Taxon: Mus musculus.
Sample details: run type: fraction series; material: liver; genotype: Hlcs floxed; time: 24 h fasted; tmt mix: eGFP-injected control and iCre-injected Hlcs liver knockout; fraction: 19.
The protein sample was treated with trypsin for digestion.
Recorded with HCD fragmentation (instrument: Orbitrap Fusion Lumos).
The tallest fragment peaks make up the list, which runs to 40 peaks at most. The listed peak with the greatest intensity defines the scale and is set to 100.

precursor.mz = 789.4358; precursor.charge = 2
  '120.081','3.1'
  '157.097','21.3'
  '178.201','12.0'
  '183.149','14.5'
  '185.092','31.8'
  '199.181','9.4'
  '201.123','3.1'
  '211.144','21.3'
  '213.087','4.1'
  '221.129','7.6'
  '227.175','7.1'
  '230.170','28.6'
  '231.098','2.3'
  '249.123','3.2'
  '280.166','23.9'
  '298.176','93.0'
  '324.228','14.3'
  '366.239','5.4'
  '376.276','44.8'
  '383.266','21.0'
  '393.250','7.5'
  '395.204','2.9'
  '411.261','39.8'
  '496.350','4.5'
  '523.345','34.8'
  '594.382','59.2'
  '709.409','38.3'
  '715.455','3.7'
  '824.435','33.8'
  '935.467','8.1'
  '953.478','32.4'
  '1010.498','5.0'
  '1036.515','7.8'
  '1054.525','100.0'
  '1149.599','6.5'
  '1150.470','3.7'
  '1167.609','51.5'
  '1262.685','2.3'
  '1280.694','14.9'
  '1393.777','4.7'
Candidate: SPLLITEDDAFK[TMT6plex]
Assignment confidence: almost certain
Other candidates: n/a
Mods: a TMT 6/10/11-plex tag on K12
Calculated monoisotopic mass: 1576.8551 Da
Mass error: +1.2 ppm
Explained intensity: 94%
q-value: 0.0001
Precursor neutral mass: 1576.857 Da
Order not shown by the fragments: S1-P2
Fragment ions: 1054.53 is y7, 298.18 is b3, 594.38 is y3, 1167.61 is y8, 376.28 is y1, 411.26 is b4, 709.41 is y4, 523.35 is y2, 824.44 is y5, 953.48 is y6, 185.09 is b2, 230.17 is intact tag, 280.17 is b3-H2O, 157.10 is a2, 211.14 is int. PL, 383.27 is a4, 1280.69 is y9, 183.15 is int. PL-CO, 324.23 is int. PLL, 199.18 is int. LL-CO, 935.47 is y6-H2O, 1036.52 is y7-H2O, 393.25 is b4-H2O, 227.18 is int. LL, 1149.60 is y8-H2O, 1393.78 is y10, 213.09 is int. TE-H2O, 120.08 is F immonium, 231.10 is int. TE, 1262.69 is y9-H2O